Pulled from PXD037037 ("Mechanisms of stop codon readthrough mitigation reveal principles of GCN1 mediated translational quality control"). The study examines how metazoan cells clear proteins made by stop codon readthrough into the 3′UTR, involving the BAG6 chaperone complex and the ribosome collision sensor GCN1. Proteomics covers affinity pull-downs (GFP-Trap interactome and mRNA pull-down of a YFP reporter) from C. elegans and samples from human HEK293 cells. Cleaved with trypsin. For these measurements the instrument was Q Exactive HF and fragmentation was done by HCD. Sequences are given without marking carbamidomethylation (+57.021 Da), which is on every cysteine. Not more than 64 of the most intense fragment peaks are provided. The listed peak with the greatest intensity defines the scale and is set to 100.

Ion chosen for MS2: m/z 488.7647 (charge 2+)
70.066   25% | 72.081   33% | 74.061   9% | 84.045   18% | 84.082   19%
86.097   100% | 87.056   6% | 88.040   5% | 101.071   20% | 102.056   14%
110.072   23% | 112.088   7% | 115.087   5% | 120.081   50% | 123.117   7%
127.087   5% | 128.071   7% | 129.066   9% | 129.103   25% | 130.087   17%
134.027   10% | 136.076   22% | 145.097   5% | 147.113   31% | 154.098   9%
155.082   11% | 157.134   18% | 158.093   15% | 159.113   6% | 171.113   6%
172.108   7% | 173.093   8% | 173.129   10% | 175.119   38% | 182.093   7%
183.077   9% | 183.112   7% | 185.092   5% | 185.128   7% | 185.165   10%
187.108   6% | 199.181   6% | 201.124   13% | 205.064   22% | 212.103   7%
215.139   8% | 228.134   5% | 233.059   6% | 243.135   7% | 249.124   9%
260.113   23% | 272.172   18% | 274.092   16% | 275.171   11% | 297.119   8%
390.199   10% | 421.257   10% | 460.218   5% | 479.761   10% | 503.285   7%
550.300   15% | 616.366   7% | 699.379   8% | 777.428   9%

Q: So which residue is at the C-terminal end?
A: R, that is, arginine.

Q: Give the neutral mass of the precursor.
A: The calculation (m/z − 1.00728) × 2 returns 975.515 Da.

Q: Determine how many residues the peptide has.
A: 8 amino acid residues.

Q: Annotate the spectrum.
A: 175.119 is y(1) +R, 421.257 is y(3) +FV, 550.300 is y(4) +E, 777.428 is y(6) +NI, 158.093 is y(1)-17, 182.093 is b(2)-18, 183.077 is b(2)-17, 297.119 is b(3)-17, 101.071 is a(1), 172.108 is a(2), 479.761 is p-18^2, 390.199 is int IEF, 72.081 is imm(V), 84.045 is imm(E-18), 86.097 is imm(L/I), 87.056 is imm(N), 102.056 is imm(E), 112.088 is imm(R-17), 120.081 is imm(F)

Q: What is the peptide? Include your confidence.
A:
1) QANIEFVR - high

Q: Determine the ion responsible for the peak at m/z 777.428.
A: The ion at m/z 777.428 is y(6), corresponding to the last 6 residues (NIEFVR), charge 1+.

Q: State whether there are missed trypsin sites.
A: None.